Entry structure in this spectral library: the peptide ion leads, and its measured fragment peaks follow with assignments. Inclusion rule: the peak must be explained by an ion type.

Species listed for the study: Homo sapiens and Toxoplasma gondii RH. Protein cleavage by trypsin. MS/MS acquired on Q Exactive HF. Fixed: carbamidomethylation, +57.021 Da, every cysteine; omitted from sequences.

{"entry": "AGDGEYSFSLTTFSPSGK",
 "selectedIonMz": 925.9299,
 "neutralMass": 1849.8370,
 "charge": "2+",
 "mass": [388.22, 430.16, 475.25, 622.32, 723.37, 824.42, 937.50, 1024.53, 1171.60, 1240.62, 1258.64, 1421.70],
 "int": [18, 6, 16, 10, 19, 34, 23, 67, 62, 4, 100, 69],
 "ann": ["y4", "b5", "y5", "y6", "y7", "y8", "y9", "y10", "y11", "y12-H2O", "y12", "y13"]}
Reliability: 99%

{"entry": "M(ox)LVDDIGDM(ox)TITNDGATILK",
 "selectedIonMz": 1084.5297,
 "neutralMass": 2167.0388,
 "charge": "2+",
 "mass": [233.13, 261.13, 296.20, 330.13, 360.20, 474.33, 475.23, 572.24, 590.25, 602.39, 717.42, 831.46, 932.50, 1401.72, 1465.72],
 "int": [11, 10, 5, 5, 29, 6, 8, 7, 29, 19, 10, 21, 71, 91, 100],
 "ann": ["a2", "b2", "b3-CH4SO", "int(VDD)", "b3", "y4", "b4", "b5-H2O", "b5", "y6", "y7", "y8", "y9", "y14-CH4SO", "y14"]}
Reliability: 99%